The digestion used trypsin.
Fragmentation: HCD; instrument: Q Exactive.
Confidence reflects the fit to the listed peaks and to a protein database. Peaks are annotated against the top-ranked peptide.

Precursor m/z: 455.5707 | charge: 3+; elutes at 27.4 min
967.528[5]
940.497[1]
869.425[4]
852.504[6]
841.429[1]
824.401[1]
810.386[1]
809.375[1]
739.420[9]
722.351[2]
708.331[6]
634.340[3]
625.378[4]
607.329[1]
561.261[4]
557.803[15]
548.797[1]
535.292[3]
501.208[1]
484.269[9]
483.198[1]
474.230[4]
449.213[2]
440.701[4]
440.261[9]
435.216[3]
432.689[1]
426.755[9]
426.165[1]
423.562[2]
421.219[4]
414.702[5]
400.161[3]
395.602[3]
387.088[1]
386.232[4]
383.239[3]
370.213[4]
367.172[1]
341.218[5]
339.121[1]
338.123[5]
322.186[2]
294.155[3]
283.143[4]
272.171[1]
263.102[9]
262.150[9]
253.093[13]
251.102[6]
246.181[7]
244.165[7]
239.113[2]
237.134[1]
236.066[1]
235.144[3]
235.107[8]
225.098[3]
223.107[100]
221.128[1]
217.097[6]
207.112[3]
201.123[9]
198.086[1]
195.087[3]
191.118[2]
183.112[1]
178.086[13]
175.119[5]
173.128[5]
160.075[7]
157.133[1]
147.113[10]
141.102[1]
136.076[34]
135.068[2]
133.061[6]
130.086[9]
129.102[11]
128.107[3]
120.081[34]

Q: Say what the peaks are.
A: 120.081 = Imm-F | 129.102 = y1-H2O | 130.086 = y1-NH3 | 136.076 = Imm-Y | 147.113 = y1 | 195.087 = GH internal | 223.107 = a2 | 235.107 = FD-CO internal | 237.134 = HV internal | 246.181 = y2 | 251.102 = b2 | 263.102 = FD internal | 294.155 = GHV internal | 370.213 = y6²⁺ | 383.239 = y3 | 426.165 = YFD internal | 426.755 = y7²⁺ | 440.261 = y4 | 484.269 = y8²⁺ | 548.797 = y9-H2O²⁺ | 557.803 = y9²⁺ | 625.378 = y5 | 739.420 = y6 | 852.504 = y7 | 967.528 = y8

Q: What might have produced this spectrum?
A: SYFDLNK[Carbamidomethyl]GHVK (confidence 85%); another sequence or form (confidence 15%)

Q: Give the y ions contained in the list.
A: y1, y2, y3, y4, y5, y6, y7, y8 and y9.

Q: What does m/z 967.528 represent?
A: What appears at m/z 967.528 is y8, namely the last 8 residues (DLNKGHVK), charge 1+.